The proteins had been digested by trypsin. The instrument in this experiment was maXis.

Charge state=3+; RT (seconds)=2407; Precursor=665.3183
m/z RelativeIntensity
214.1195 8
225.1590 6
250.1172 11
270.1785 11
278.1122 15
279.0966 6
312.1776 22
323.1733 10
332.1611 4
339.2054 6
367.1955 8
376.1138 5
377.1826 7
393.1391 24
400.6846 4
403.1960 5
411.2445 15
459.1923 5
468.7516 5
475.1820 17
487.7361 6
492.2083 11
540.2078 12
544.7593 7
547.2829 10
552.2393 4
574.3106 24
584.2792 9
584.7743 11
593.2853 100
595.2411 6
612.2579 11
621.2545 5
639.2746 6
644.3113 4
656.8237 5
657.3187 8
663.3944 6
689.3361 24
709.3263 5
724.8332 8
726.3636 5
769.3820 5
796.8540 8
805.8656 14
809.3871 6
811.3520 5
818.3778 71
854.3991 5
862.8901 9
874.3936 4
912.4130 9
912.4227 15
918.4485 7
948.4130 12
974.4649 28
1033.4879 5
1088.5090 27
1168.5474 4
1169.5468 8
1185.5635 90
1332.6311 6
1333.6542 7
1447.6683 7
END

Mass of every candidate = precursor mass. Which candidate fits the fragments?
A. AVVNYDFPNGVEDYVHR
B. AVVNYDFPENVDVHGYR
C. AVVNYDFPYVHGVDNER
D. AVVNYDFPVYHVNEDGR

A

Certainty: 0.99
Fragment annotation: 214.1195 is int. VN, 250.1172 is int. NY-CO, 270.1785 is b3, 278.1122 is int. NY, 279.0966 is int. YD, 312.1776 is y2, 367.1955 is b4-NH3, 377.1826 is int. VNY, 393.1391 is int. NYD, 400.6846 is y6-H2O(2+), 411.2445 is y3, 487.7361 is y8(2+), 492.2083 is int. VNYD, 540.2078 is int. NYDF, 544.7593 is y9(2+), 547.2829 is b5, 574.3106 is y4, 584.2792 is y10-H2O(2+), 584.7743 is y10-NH3(2+), 593.2853 is y10(2+), 612.2579 is int. PNGVED, 644.3113 is b6-H2O, 689.3361 is y5, 796.8540 is y13-H2O(2+), 805.8656 is y13(2+), 809.3871 is b7, 818.3778 is y6, 862.8901 is y14(2+), 912.4227 is y15(2+), 974.4649 is y8, 1088.5090 is y9, 1168.5474 is y10-NH3, 1185.5635 is y10, 1332.6311 is y11, 1447.6683 is y12